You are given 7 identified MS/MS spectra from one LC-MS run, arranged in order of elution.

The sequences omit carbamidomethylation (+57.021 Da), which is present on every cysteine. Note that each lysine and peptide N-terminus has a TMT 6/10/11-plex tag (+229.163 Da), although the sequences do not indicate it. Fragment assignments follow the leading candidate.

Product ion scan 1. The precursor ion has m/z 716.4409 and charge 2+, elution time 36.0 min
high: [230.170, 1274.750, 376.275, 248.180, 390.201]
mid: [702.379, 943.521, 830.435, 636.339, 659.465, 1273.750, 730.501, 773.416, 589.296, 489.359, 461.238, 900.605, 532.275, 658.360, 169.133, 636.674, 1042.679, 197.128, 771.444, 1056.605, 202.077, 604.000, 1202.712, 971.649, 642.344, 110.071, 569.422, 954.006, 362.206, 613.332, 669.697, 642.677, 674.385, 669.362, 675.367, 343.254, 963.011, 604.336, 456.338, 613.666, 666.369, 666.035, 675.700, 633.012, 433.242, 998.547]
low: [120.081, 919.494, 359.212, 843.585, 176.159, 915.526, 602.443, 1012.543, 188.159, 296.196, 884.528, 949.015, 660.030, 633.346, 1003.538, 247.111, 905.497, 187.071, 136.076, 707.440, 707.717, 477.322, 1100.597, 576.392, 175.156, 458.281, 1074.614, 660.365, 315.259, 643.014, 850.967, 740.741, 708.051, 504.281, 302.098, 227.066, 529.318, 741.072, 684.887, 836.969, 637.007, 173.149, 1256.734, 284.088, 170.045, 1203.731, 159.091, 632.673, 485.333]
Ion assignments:
| m/z | ion |
|---|---|
| 376.275 | y1 |
| 489.359 | y2 |
| 602.443 | y3 |
| 659.465 | y4 |
| 730.501 | y5 |
| 843.585 | y6 |
| 900.605 | y7 |
| 971.649 | y8 |
| 1042.679 | y9 |
| 390.201 | b1 |
| 461.238 | b2 |
| 532.275 | b3 |
| 589.296 | b4 |
| 702.379 | b5 |
| 773.416 | b6 |
| 830.435 | b7 |
| 943.521 | b8 |
| 1056.605 | b9 |
| 362.206 | a1 |
| 433.242 | a2 |
| 504.281 | a3 |
| 674.385 | a5 |
| 915.526 | a8 |
| 707.440 | precursor-H2O^2+ |
| 230.170 | whole tag |
Call: CAAGLAGLIK (firm)
Calculated mass: 1430.8685 Da | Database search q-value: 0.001 | Residues whose order the peaks leave open: none

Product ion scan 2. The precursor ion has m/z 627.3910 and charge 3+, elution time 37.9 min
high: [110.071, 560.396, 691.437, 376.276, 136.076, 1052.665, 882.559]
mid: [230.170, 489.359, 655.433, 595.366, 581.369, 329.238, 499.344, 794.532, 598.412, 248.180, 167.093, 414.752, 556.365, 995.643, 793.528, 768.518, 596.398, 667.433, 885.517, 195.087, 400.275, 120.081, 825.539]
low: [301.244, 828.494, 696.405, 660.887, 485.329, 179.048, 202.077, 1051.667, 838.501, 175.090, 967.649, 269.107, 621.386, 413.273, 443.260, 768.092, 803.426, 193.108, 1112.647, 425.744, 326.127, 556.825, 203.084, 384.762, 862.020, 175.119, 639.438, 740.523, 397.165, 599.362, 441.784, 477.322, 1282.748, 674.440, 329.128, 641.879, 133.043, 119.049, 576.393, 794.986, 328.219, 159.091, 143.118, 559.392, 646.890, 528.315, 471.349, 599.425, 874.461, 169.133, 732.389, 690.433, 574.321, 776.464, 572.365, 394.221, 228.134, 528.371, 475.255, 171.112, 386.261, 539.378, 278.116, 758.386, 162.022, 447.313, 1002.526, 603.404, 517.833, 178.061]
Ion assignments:
| m/z | ion |
|---|---|
| 376.276 | y1 |
| 489.359 | y2 |
| 560.396 | y3 |
| 691.437 | y4 |
| 828.494 | y5 |
| 414.752 | y5^2+ |
| 885.517 | y6 |
| 443.260 | y6^2+ |
| 528.315 | y8^2+ |
| 1112.647 | y9 |
| 556.825 | y9^2+ |
| 1282.748 | y11 |
| 641.879 | y11^2+ |
| 776.464 | y14^2+ |
| 329.238 | b1 |
| 400.275 | b2 |
| 499.344 | b3 |
| 598.412 | b4 |
| 655.433 | b5 |
| 768.518 | b6 |
| 825.539 | b7 |
| 882.559 | b8 |
| 995.643 | b9 |
| 1052.665 | b10 |
| 595.366 | b11^2+ |
| 660.887 | b12^2+ |
| 696.405 | b13^2+ |
| 301.244 | a1 |
| 471.349 | a3 |
| 740.523 | a6 |
| 967.649 | a9 |
| 621.386 | precursor-H2O^3+ |
| 143.118 | int(AV-CO) |
| 167.093 | int(GH-CO) |
| 171.112 | int(AV) |
| 175.090 | int(MA-CO) |
| 195.087 | int(GH) |
| 203.084 | int(MA) |
| 228.134 | int(GLG) |
| 269.107 | int(HM) |
| 326.127 | int(GHM) |
| 397.165 | int(GHMA) |
| 110.071 | immonium H |
| 230.170 | whole tag |
Call: VAVVGLGGLGHMAIK (firm)
Calculated mass: 1879.1483 Da | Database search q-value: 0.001 | Residues whose order the peaks leave open: none

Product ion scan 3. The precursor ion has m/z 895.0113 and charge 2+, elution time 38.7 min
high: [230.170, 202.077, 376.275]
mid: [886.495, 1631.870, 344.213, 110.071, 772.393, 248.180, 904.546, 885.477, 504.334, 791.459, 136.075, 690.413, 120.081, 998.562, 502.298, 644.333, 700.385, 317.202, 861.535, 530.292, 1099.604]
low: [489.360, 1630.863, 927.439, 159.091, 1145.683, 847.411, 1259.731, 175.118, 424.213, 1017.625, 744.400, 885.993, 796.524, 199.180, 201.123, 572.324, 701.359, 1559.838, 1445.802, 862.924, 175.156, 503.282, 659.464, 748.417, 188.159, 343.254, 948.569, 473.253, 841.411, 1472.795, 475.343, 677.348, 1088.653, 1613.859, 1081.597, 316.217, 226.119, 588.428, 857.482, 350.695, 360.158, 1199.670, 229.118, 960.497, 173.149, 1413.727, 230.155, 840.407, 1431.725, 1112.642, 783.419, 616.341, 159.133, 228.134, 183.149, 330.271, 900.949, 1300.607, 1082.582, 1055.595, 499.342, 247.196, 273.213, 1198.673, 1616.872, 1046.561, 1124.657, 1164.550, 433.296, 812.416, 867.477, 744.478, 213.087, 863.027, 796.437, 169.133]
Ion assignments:
| m/z | ion |
|---|---|
| 376.275 | y1 |
| 504.334 | y2 |
| 690.413 | y3 |
| 791.459 | y4 |
| 904.546 | y5 |
| 1017.625 | y6 |
| 1088.653 | y7 |
| 1145.683 | y8 |
| 1259.731 | y9 |
| 1445.802 | y10 |
| 344.213 | b1 |
| 530.292 | b2 |
| 644.333 | b3 |
| 701.359 | b4 |
| 772.393 | b5 |
| 885.477 | b6 |
| 998.562 | b7 |
| 1099.604 | b8 |
| 867.477 | b6-H2O |
| 1081.597 | b8-H2O |
| 1082.582 | b8-NH3 |
| 316.217 | a1 |
| 502.298 | a2 |
| 616.341 | a3 |
| 744.400 | a5 |
| 857.482 | a6 |
| 886.495 | precursor-NH3^2+ |
| 159.091 | immonium W |
| 230.170 | whole tag |
Call: NWNGAILTWQK (firm)
Calculated mass: 1788.0088 Da | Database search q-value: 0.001 | Residues whose order the peaks leave open: none

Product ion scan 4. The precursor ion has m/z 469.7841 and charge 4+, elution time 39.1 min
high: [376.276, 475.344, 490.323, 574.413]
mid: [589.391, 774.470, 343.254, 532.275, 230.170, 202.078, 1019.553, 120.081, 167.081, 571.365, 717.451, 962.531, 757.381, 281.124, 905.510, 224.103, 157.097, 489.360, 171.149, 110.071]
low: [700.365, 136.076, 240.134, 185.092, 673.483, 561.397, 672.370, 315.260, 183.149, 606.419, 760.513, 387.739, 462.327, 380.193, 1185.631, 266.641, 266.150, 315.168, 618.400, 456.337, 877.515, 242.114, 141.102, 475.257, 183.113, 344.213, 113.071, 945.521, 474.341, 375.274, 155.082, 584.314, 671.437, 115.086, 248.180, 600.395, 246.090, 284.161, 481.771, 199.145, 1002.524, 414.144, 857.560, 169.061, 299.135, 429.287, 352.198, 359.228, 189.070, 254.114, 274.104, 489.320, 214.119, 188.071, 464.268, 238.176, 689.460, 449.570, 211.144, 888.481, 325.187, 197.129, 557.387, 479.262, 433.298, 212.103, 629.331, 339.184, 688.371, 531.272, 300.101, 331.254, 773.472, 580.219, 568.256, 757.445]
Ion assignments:
| m/z | ion |
|---|---|
| 376.276 | y1 |
| 475.344 | y2 |
| 238.176 | y2^2+ |
| 574.413 | y3 |
| 673.483 | y4 |
| 760.513 | y5 |
| 857.560 | y6 |
| 429.287 | y6^2+ |
| 343.254 | b1 |
| 490.323 | b2 |
| 589.391 | b3 |
| 717.451 | b4 |
| 774.470 | b5 |
| 905.510 | b6 |
| 962.531 | b7 |
| 1019.553 | b8 |
| 557.387 | y3-NH3 |
| 757.445 | b5-NH3 |
| 888.481 | b6-NH3 |
| 1002.524 | b8-NH3 |
| 1185.631 | b10-H2O |
| 315.260 | a1 |
| 462.327 | a2 |
| 561.397 | a3 |
| 689.460 | a4 |
| 877.515 | a6 |
| 155.082 | int(GP) |
| 157.097 | int(PS-CO) |
| 167.081 | int(PS-H2O) |
| 171.149 | int(VV-CO) |
| 185.092 | int(PS) |
| 189.070 | int(GM) |
| 199.145 | int(VV) |
| 212.103 | int(GGP) |
| 224.103 | int(GPS-H2O) |
| 242.114 | int(GPS) |
| 246.090 | int(GMG) |
| 266.150 | int(PSV-H2O) |
| 284.161 | int(PSV) |
| 299.135 | int(GGPS) |
| 120.081 | immonium F |
| 230.170 | whole tag |
Call: LFVQGMGGPSVVVK (firm)
Calculated mass: 1875.1058 Da | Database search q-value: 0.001 | Residues whose order the peaks leave open: none

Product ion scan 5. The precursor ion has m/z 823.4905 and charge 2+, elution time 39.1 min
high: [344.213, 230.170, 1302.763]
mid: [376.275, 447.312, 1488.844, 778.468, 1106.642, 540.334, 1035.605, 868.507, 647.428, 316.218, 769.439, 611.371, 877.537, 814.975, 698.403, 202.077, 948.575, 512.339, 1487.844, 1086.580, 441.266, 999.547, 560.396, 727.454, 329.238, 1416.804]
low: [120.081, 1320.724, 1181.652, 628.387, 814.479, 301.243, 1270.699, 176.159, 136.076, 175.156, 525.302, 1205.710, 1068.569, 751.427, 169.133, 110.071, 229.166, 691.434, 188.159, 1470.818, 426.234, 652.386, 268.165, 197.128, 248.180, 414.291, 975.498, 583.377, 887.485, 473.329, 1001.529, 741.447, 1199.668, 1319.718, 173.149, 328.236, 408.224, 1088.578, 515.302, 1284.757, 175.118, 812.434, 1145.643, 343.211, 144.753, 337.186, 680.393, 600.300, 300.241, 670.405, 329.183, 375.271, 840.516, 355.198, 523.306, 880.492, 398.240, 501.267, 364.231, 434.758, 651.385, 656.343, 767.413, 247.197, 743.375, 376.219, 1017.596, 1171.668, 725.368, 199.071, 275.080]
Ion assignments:
| m/z | ion |
|---|---|
| 376.275 | y1 |
| 447.312 | y2 |
| 560.396 | y3 |
| 647.428 | y4 |
| 778.468 | y5 |
| 877.537 | y6 |
| 948.575 | y7 |
| 1035.605 | y8 |
| 1106.642 | y9 |
| 1205.710 | y10 |
| 1302.763 | y11 |
| 344.213 | b1 |
| 441.266 | b2 |
| 540.334 | b3 |
| 611.371 | b4 |
| 698.403 | b5 |
| 769.439 | b6 |
| 868.507 | b7 |
| 999.547 | b8 |
| 1086.580 | b9 |
| 1199.668 | b10 |
| 1270.699 | b11 |
| 1017.596 | y8-H2O |
| 1284.757 | y11-H2O |
| 523.306 | b3-NH3 |
| 680.393 | b5-H2O |
| 751.427 | b6-H2O |
| 1068.569 | b9-H2O |
| 1181.652 | b10-H2O |
| 316.218 | a1 |
| 512.339 | a3 |
| 583.377 | a4 |
| 670.405 | a5 |
| 741.447 | a6 |
| 840.516 | a7 |
| 1171.668 | a10 |
| 814.479 | precursor-H2O^2+ |
| 814.975 | precursor-NH3^2+ |
| 169.133 | int(PV-CO) |
| 197.128 | int(PV) |
| 268.165 | int(PVA) |
| 329.183 | int(VASA) |
| 355.198 | int(PVAS) |
| 426.234 | int(PVASA) |
| 525.302 | int(PVASAV) |
| 230.170 | whole tag |
Call: NPVASAVMSIAK (firm)
Calculated mass: 1644.9639 Da | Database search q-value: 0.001 | Residues whose order the peaks leave open: none

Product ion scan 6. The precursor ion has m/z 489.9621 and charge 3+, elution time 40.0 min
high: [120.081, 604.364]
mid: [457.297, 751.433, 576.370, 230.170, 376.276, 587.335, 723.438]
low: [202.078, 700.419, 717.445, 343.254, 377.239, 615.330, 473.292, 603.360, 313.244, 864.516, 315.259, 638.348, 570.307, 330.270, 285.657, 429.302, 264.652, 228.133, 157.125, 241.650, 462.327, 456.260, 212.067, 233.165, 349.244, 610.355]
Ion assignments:
| m/z | ion |
|---|---|
| 376.276 | y1 |
| 717.445 | y4 |
| 343.254 | b1 |
| 457.297 | b2 |
| 604.364 | b3 |
| 751.433 | b4 |
| 864.516 | b5 |
| 473.292 | y2-NH3 |
| 700.419 | y4-NH3 |
| 587.335 | b3-NH3 |
| 315.259 | a1 |
| 429.302 | a2 |
| 576.370 | a3 |
| 723.438 | a4 |
| 228.133 | int(LN) |
| 120.081 | immonium F |
| 230.170 | whole tag |
Call: INFFLNNK (firm)
Calculated mass: 1466.8651 Da | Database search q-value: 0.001 | Residues whose order the peaks leave open: none

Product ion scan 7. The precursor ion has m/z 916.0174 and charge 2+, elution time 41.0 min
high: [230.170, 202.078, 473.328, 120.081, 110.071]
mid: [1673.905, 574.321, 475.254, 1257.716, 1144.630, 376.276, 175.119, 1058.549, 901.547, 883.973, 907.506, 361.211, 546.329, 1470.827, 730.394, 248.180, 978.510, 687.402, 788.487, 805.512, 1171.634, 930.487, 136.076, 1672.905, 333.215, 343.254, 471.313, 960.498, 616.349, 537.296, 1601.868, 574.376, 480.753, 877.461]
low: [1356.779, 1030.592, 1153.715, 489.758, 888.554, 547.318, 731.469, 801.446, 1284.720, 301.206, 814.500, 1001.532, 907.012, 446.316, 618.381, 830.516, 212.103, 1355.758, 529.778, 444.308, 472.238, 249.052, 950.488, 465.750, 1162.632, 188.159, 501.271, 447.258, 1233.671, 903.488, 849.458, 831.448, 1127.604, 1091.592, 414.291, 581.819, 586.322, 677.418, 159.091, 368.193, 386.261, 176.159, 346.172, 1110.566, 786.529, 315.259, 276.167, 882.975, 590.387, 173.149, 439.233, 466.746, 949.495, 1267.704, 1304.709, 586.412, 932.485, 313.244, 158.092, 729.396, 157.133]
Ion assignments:
| m/z | ion |
|---|---|
| 175.119 | y1 |
| 276.167 | y2 |
| 547.318 | y5 |
| 830.516 | y8 |
| 901.547 | y9 |
| 1030.592 | y10 |
| 1144.630 | y11 |
| 1257.716 | y12 |
| 1356.779 | y13 |
| 1470.827 | y14 |
| 361.211 | b1 |
| 475.254 | b2 |
| 574.321 | b3 |
| 687.402 | b4 |
| 801.446 | b5 |
| 930.487 | b6 |
| 1001.532 | b7 |
| 1058.549 | b8 |
| 1171.634 | b9 |
| 1284.720 | b10 |
| 1355.758 | b11 |
| 158.092 | y1-NH3 |
| 346.172 | y3-NH3 |
| 1127.604 | y11-NH3 |
| 333.215 | a1 |
| 447.258 | a2 |
| 546.329 | a3 |
| 907.012 | precursor-H2O^2+ |
| 907.506 | precursor-NH3^2+ |
| 230.170 | whole tag |
Call: MNVINEAGILAISTR (firm)
Calculated mass: 1830.0236 Da | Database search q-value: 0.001 | Residues whose order the peaks leave open: I12-S13

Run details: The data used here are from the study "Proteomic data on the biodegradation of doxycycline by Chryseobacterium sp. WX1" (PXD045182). The sample was obtained from Chryseobacterium sp. P567. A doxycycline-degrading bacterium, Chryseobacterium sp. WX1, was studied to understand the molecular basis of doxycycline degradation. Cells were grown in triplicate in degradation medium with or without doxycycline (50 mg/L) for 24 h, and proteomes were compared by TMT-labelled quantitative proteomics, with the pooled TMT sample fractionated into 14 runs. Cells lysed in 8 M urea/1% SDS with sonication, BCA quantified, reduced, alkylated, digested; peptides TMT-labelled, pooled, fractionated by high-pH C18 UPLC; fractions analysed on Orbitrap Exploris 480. Recorded for this sample: strain: WX1; material: cells; time: 24 h; medium: doxycycline degradation medium. Digestion of the proteins employed trypsin. Instrument: Orbitrap Exploris 480, HCD.